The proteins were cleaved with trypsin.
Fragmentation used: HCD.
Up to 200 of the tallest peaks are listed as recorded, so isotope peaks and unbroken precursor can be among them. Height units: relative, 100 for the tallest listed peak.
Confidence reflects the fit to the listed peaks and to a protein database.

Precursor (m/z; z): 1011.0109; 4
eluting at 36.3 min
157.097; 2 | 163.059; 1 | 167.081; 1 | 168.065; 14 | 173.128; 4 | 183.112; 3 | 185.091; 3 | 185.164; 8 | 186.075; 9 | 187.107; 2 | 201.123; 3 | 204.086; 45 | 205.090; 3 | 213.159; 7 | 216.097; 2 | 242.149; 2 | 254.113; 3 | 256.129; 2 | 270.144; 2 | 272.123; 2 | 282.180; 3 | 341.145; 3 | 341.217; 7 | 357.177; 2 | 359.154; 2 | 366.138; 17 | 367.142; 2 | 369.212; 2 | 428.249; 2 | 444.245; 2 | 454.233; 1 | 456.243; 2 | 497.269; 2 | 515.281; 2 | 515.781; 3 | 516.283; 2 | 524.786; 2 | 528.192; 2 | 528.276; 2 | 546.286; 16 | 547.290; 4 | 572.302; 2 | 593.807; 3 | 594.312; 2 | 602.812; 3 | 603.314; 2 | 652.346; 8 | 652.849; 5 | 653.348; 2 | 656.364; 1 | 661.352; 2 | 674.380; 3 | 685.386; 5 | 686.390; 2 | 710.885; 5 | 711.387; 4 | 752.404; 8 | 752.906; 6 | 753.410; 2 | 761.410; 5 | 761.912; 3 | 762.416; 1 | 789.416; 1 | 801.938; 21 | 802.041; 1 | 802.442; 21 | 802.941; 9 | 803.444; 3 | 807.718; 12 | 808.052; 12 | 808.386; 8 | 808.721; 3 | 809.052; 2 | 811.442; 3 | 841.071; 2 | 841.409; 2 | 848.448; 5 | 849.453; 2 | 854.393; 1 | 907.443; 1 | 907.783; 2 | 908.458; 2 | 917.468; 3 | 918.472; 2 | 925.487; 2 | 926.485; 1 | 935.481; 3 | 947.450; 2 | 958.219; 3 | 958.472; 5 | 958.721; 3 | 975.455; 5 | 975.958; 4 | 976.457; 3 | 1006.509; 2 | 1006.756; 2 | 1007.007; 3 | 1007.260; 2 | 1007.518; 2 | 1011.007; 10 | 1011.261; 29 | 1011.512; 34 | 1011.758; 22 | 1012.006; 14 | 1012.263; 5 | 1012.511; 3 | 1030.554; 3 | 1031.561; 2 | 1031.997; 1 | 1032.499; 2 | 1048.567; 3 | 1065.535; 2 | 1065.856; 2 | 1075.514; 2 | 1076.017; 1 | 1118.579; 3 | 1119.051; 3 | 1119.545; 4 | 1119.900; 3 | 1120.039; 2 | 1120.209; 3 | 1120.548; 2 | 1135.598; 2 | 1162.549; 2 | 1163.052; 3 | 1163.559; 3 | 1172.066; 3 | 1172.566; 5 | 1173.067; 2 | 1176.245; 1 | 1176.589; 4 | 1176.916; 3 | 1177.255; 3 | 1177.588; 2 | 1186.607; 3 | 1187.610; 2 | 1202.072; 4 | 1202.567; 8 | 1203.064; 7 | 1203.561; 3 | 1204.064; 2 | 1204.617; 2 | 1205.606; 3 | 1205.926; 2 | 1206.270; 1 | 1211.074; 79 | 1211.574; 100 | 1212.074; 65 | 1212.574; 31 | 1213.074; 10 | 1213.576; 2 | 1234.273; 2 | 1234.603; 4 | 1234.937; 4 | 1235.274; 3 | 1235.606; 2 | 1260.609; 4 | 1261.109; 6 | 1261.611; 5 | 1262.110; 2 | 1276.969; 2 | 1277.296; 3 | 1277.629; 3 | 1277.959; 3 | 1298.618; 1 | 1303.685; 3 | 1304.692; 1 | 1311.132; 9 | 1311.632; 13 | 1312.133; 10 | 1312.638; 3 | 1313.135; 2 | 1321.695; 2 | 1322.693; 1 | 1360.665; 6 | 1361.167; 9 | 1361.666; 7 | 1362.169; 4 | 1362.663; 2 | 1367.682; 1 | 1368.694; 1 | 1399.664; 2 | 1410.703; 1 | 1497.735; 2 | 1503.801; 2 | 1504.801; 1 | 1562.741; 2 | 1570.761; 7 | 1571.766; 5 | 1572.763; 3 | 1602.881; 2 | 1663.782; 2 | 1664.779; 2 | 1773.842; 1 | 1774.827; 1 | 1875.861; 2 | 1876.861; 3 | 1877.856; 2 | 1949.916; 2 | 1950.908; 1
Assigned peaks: nothing assigned
Leading candidate: unknown
Precursor neutral mass: 4040.014 Da